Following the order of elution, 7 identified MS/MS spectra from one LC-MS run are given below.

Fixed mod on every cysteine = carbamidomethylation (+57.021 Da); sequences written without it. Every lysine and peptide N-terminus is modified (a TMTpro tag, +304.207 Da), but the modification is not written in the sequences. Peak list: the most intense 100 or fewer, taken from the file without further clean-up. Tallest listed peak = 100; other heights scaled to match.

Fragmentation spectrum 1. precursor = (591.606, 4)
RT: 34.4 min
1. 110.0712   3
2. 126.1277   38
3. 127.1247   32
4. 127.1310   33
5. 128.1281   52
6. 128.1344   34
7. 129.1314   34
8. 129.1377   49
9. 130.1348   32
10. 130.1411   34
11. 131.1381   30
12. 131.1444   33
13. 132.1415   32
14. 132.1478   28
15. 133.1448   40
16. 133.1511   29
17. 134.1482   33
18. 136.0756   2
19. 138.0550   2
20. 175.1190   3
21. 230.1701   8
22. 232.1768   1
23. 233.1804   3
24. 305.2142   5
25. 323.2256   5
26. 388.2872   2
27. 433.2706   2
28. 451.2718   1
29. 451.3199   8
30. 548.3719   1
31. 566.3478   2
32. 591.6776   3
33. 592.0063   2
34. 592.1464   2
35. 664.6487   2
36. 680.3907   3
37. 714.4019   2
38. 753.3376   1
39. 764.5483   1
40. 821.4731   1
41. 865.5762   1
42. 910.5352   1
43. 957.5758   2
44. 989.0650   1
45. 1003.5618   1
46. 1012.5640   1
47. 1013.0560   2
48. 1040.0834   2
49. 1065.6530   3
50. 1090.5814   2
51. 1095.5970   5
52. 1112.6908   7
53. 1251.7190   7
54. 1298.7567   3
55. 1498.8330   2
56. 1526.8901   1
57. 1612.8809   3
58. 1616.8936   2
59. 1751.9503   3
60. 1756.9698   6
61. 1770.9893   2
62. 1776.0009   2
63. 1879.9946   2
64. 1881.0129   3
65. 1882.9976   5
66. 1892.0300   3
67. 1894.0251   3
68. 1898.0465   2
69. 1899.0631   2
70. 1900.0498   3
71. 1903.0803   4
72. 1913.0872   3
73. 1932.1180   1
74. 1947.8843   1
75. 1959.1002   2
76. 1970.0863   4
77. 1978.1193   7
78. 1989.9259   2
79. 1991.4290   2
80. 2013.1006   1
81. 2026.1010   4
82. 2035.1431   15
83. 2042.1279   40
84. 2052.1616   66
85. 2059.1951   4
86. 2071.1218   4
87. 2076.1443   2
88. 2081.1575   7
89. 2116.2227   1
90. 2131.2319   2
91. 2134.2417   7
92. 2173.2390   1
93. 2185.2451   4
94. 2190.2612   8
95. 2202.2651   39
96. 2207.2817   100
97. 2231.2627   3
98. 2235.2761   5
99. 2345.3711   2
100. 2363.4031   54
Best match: QKAEADKNDK
How sure: probable, 90%
Also possible: nothing close
Molecular formula: C78[13C]28H179N19[15N]8O31; Intensity explained: 60%; Observed mass: 2362.395 Da
Explained peaks:
ion	m/z
y1	451.32
y2	566.35
y3	680.39
y4	1112.69
y6	1298.76
y7 2+	714.40
y8	1498.83
b1	433.27
b2	865.58
b4	1065.65
b6	1251.72
b9	1913.09
precursor	2363.40
intact tag	305.21
tag reporter	126.13
tag reporter	127.12
tag reporter	127.13
tag reporter	128.13
tag reporter	128.13
tag reporter	129.13
tag reporter	129.14
tag reporter	130.13
tag reporter	130.14
tag reporter	131.14
tag reporter	131.14
tag reporter	132.14
tag reporter	132.15
tag reporter	133.14
tag reporter	133.15
tag reporter	134.15

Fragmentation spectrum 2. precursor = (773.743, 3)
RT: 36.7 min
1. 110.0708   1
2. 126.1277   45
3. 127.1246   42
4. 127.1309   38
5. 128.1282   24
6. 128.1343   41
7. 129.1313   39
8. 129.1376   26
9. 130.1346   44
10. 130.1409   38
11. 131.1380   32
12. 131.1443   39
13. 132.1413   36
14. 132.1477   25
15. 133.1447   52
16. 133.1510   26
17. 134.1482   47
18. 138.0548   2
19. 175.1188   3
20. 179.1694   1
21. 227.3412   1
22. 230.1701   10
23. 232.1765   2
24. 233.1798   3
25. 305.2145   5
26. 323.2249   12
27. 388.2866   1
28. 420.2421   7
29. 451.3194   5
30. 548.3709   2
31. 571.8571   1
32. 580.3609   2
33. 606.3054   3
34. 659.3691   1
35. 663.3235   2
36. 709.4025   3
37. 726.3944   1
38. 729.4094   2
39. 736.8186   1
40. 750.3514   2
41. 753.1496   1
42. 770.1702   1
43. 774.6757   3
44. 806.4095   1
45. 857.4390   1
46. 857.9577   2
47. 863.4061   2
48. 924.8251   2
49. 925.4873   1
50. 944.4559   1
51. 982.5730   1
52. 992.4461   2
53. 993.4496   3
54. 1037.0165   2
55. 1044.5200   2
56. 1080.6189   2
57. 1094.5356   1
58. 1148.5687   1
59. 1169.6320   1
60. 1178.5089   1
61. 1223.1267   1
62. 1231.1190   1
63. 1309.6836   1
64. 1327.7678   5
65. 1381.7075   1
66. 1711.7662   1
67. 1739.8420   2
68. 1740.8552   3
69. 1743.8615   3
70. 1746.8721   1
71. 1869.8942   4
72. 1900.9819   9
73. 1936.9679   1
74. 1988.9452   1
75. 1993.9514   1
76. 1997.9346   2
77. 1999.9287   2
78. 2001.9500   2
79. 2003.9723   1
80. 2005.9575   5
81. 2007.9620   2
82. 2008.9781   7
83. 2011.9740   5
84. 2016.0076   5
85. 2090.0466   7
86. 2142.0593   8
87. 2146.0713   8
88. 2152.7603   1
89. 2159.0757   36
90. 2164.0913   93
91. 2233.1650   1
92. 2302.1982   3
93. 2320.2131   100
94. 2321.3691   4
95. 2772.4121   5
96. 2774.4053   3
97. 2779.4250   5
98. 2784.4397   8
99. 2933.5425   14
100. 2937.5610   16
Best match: DGEGAEEGEKEEK
How sure: probable, 90%
Also possible: nothing close
Molecular formula: C79[13C]21H162N18[15N]6O37; Intensity explained: 59%; Observed mass: 2318.207 Da
Explained peaks:
ion	m/z
y1	451.32
y2	580.36
y3	709.40
y6	1327.77
b1	420.24
b3	606.31
b4	663.32
b6	863.41
b7	992.45
b9	1178.51
b11	1739.84
intact tag	305.21
tag reporter	126.13
tag reporter	127.12
tag reporter	127.13
tag reporter	128.13
tag reporter	128.13
tag reporter	129.13
tag reporter	129.14
tag reporter	130.13
tag reporter	130.14
tag reporter	131.14
tag reporter	131.14
tag reporter	132.14
tag reporter	132.15
tag reporter	133.14
tag reporter	133.15
tag reporter	134.15
b11 M+1	1740.86

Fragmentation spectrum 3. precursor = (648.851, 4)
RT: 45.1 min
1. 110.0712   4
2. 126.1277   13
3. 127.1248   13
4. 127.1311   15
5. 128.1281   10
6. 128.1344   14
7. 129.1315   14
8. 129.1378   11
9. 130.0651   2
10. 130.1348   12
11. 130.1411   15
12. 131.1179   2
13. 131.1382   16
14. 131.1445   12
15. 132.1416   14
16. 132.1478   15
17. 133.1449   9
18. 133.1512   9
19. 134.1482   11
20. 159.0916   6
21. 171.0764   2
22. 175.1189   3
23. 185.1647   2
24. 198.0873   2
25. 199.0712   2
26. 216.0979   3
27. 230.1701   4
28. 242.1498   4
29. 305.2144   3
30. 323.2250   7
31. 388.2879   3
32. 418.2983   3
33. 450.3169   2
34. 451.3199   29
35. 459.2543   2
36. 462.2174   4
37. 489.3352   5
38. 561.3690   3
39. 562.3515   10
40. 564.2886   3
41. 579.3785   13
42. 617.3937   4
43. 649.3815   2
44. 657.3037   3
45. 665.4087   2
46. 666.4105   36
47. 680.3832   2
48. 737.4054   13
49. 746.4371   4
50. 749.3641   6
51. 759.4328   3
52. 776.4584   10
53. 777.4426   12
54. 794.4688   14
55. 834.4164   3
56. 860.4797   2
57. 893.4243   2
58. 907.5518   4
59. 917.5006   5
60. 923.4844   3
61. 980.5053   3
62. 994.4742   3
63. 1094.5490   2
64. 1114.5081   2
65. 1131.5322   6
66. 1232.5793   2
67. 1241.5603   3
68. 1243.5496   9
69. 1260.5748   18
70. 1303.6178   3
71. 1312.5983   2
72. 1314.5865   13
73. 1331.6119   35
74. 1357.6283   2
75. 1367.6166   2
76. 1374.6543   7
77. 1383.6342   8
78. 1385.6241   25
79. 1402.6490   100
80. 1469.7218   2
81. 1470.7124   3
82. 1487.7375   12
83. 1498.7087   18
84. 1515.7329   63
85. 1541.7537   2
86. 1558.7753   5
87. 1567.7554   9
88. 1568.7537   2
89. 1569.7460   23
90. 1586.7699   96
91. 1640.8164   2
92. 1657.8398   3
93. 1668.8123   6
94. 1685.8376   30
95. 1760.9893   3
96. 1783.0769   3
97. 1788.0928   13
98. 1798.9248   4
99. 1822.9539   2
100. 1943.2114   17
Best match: QYCHTHEAALAVIQSQK
How sure: confident, 99%
Also possible: nothing close
Molecular formula: C101[13C]14H184N28[15N]4O33S; Intensity explained: 83%; Observed mass: 2591.375 Da
Explained peaks:
ion	m/z
y1	451.32
y2	579.38
y3	666.41
y4	794.47
y5	907.55
b4	893.42
b5	994.47
b6	1131.53
b7	1260.57
b8	1331.61
b9	1402.65
b10	1515.73
b11	1586.77
b12	1685.84
b13	1798.92
y2-H2O	561.37
y2-NH3	562.35
y4-H2O	776.46
y4-NH3	777.44
b6-NH3	1114.51
b7-NH3	1243.55
b8-NH3	1314.59
b8-H2O 2+	657.30
b9-NH3	1385.62
b10-NH3	1498.71
b10-H2O 2+	749.36
b11-NH3	1569.75
b12-NH3	1668.81
b12-H2O 2+	834.42
a7	1232.58
a8	1303.62
a9	1374.65
a10	1487.74
a11	1558.78
a12	1657.84
internal QS-H2O	198.09
internal QS	216.10
internal IQ	242.15
imm. H	110.07
intact tag	305.21
tag reporter	126.13
tag reporter	127.12
tag reporter	127.13
tag reporter	128.13
tag reporter	128.13
tag reporter	129.13
tag reporter	129.14
tag reporter	130.13
tag reporter	130.14
tag reporter	131.14
tag reporter	131.14
tag reporter	132.14
tag reporter	132.15
tag reporter	133.14
tag reporter	133.15
tag reporter	134.15

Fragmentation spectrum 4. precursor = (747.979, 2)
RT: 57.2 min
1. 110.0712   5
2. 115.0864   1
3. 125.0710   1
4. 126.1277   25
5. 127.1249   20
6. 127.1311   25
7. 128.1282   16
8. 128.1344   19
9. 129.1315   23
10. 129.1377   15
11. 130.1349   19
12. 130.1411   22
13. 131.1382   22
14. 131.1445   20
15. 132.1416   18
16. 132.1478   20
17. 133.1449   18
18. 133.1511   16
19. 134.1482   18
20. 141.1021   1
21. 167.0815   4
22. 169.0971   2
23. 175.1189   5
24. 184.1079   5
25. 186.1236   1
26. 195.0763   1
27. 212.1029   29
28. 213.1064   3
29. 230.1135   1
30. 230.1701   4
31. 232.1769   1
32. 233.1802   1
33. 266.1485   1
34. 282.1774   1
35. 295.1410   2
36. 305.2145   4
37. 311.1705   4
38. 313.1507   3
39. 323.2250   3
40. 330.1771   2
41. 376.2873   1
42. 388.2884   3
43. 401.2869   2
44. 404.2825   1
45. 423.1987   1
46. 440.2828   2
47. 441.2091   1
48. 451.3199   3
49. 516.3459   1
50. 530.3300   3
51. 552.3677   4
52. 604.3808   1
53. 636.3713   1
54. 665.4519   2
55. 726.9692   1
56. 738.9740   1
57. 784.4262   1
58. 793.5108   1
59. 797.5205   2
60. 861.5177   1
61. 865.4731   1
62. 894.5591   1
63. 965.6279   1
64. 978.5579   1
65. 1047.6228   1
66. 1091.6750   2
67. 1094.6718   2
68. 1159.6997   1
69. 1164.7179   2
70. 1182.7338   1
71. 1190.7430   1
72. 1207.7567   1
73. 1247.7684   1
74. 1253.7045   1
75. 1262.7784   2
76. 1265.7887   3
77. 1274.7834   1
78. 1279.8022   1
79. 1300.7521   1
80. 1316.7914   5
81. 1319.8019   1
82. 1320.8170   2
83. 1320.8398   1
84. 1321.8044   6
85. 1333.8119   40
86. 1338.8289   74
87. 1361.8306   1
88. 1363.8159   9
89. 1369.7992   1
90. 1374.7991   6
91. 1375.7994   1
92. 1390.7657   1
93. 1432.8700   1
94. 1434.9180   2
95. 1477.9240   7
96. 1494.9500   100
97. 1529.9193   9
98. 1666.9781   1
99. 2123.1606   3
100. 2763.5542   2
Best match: VKEELLR
How sure: probable, 90%
Also possible: nothing close
Molecular formula: C55[13C]14H121N13[15N]4O18; Intensity explained: 60%; Observed mass: 1493.943 Da
Explained peaks:
ion	m/z
y1	175.12
y3	401.29
y4	530.33
y6	1091.68
b1	404.28
b3	965.63
b4	1094.67
b5	1207.76
b5 2+	604.38
b6	1320.84
a1	376.29
precursor-H2O 2+	738.97
precursor	1494.95
intact tag	305.21
tag reporter	126.13
tag reporter	127.12
tag reporter	127.13
tag reporter	128.13
tag reporter	128.13
tag reporter	129.13
tag reporter	129.14
tag reporter	130.13
tag reporter	130.14
tag reporter	131.14
tag reporter	131.14
tag reporter	132.14
tag reporter	132.15
tag reporter	133.14
tag reporter	133.15
tag reporter	134.15

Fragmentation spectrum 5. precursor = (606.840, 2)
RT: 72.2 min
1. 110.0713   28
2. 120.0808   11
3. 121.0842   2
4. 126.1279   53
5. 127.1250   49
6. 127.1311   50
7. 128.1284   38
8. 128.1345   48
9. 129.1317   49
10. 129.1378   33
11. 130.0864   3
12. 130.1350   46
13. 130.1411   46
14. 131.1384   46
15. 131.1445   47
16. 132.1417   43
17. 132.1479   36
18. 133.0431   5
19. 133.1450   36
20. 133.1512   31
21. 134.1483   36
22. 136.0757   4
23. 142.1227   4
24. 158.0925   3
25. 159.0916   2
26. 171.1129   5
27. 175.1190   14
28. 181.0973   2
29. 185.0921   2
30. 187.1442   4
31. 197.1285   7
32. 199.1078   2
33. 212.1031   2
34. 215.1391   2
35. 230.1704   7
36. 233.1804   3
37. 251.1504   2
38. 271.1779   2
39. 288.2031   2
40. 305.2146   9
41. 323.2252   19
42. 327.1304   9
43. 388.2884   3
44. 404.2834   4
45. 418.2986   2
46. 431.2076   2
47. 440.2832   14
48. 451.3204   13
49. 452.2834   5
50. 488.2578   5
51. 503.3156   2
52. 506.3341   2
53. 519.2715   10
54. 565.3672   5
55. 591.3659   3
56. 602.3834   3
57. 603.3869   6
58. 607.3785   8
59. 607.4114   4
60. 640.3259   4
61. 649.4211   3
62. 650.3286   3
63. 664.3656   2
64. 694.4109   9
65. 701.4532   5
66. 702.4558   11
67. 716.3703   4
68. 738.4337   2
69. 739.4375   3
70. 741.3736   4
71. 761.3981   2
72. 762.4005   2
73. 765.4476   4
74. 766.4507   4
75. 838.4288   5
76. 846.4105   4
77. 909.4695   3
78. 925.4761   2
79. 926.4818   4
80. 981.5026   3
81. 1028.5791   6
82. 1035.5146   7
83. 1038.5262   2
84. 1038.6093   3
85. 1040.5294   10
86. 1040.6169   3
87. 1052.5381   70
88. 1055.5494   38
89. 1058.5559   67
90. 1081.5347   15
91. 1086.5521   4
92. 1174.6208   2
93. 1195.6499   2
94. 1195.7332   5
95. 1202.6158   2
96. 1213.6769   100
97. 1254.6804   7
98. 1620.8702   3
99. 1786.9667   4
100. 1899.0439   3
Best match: FIEACLR
How sure: probable, 90%
Also possible: nothing close
Molecular formula: C48[13C]7H90N12[15N]2O14S; Intensity explained: 57%; Observed mass: 1211.665 Da
Explained peaks:
ion	m/z
y1	175.12
y2	288.20
y4	519.27
y6	761.40
b1	452.28
b2	565.37
b3	694.41
b4	765.45
b5	925.48
y1-NH3	158.09
y2-NH3	271.18
y3-NH3	431.21
imm. F	120.08
imm. C(cam)	133.04
intact tag	305.21
tag reporter	126.13
tag reporter	127.13
tag reporter	127.13
tag reporter	128.13
tag reporter	128.13
tag reporter	129.13
tag reporter	129.14
tag reporter	130.14
tag reporter	130.14
tag reporter	131.14
tag reporter	131.14
tag reporter	132.14
tag reporter	132.15
tag reporter	133.15
tag reporter	133.15
tag reporter	134.15
imm. F M+1	121.08

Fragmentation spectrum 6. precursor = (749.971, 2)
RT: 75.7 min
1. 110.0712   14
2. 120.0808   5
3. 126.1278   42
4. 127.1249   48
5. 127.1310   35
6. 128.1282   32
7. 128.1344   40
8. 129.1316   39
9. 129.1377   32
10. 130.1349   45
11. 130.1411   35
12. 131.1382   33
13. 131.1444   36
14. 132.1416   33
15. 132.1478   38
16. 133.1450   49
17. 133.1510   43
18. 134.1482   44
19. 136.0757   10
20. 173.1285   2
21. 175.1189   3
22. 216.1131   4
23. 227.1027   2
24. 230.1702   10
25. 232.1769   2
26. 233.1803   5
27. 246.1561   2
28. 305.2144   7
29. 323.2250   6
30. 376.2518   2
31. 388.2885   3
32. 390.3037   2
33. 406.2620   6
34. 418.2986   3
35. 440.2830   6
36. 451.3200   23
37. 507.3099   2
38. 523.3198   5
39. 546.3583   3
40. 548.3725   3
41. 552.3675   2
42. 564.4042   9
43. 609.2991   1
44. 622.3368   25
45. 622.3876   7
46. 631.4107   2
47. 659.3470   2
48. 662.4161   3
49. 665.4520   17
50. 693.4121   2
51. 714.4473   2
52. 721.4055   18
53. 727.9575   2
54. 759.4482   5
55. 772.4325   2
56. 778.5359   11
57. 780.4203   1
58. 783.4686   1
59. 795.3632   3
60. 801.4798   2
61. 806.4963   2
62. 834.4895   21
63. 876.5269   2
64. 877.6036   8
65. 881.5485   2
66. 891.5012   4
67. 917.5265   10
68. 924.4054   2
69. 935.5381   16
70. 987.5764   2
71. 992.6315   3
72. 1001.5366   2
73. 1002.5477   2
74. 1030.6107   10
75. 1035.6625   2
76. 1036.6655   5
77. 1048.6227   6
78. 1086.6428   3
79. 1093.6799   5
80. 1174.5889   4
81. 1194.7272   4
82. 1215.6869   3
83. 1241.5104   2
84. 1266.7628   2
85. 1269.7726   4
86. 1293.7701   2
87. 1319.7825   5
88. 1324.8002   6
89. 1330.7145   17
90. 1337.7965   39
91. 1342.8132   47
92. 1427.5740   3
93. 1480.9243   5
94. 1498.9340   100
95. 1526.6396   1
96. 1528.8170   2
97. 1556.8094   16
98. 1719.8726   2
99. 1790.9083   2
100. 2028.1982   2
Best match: TTDVLTIK
How sure: confident, 99%
Also possible: nothing close
Molecular formula: C55[13C]14H121N11[15N]4O20; Intensity explained: 74%; Observed mass: 1497.927 Da
Explained peaks:
ion	m/z
y1	451.32
y2	564.40
y3	665.45
y4	778.54
y5	877.60
y6	992.63
y7	1093.68
b1	406.26
b2	507.31
b3	622.34
b4	721.41
b5	834.49
b6	935.54
b7	1048.62
b6-H2O	917.53
b7-H2O	1030.61
a4	693.41
a5	806.50
precursor	1498.93
intact tag	305.21
tag reporter	126.13
tag reporter	127.12
tag reporter	127.13
tag reporter	128.13
tag reporter	128.13
tag reporter	129.13
tag reporter	129.14
tag reporter	130.13
tag reporter	130.14
tag reporter	131.14
tag reporter	131.14
tag reporter	132.14
tag reporter	132.15
tag reporter	133.15
tag reporter	133.15
tag reporter	134.15

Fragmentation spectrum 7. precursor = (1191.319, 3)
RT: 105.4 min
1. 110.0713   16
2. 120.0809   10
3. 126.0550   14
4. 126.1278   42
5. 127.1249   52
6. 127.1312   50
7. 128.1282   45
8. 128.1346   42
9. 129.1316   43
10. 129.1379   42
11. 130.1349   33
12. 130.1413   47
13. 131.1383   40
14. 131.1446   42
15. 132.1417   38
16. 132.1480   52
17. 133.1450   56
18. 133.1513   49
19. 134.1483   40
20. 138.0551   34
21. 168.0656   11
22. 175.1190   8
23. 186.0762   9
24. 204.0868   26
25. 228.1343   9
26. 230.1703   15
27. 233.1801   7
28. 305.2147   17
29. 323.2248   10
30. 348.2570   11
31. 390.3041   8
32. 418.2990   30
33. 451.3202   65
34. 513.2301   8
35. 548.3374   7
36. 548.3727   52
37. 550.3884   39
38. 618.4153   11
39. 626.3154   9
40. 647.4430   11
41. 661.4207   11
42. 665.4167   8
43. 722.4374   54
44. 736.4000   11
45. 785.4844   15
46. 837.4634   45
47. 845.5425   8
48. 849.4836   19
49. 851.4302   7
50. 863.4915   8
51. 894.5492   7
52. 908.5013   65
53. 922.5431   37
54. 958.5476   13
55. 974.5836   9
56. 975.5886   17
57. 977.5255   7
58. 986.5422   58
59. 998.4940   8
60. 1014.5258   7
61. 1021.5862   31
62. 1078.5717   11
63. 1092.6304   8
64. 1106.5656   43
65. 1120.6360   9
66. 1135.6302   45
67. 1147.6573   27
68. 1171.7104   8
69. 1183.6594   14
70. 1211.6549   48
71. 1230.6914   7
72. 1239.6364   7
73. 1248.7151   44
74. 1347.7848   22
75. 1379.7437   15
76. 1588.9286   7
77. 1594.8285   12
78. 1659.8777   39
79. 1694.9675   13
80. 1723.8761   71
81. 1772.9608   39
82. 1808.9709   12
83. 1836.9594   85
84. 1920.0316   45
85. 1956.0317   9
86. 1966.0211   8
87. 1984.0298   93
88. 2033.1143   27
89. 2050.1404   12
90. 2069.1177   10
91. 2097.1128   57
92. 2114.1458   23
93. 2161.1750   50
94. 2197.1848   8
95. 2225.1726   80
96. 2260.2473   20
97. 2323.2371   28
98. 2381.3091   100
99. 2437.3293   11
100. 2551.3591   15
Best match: INGM[Oxidation]IHPQPASQEIFLQVLNLADGDVK
How sure: confident, 99%
Also possible: nothing close
Molecular formula: C147[13C]14H261N37[15N]4O47S; Intensity explained: 79%; Observed mass: 3570.935 Da
Explained peaks:
ion	m/z
y1	451.32
y2	550.39
y3	665.42
y4	722.44
y5	837.46
y6	908.50
y7	1021.59
y8	1135.63
y9	1248.72
y10	1347.78
y12	1588.93
b1	418.30
b4	736.40
b5	849.48
b6	986.54
b8	1211.65
b10	1379.74
b12	1594.83
b13	1723.88
b14	1836.96
b15	1984.03
b16	2097.11
b17	2225.17
b19	2437.33
b20	2551.36
y9-H2O	1230.69
b5-CH4SO	785.48
b6-CH4SO	922.54
b8-CH4SO	1147.66
b13-CH4SO	1659.88
b14-CH4SO	1772.96
b15-CH4SO	1920.03
b15-H2O	1966.02
b16-CH4SO	2033.11
b17-CH4SO	2161.18
b18-CH4SO	2260.25
a1	390.30
a6	958.55
a8	1183.66
a14	1808.97
a15	1956.03
a16	2069.12
a17	2197.18
internal QV	228.13
internal PASQE	513.23
internal PASQEI	626.32
imm. H	110.07
imm. F	120.08
intact tag	305.21
tag reporter	126.13
tag reporter	127.12
tag reporter	127.13
tag reporter	128.13
tag reporter	128.13
tag reporter	129.13
tag reporter	129.14
tag reporter	130.13
tag reporter	130.14
tag reporter	131.14
tag reporter	131.14
tag reporter	132.14
tag reporter	132.15
tag reporter	133.15
tag reporter	133.15
tag reporter	134.15

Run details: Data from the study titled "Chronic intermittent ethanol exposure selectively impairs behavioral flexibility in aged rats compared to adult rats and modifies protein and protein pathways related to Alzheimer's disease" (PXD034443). The biological source of the sample is Rattus norvegicus. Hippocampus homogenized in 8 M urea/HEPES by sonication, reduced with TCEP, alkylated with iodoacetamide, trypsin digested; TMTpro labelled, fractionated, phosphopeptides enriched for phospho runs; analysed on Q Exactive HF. Protein cleavage by trypsin. Recorded on Q Exactive HF.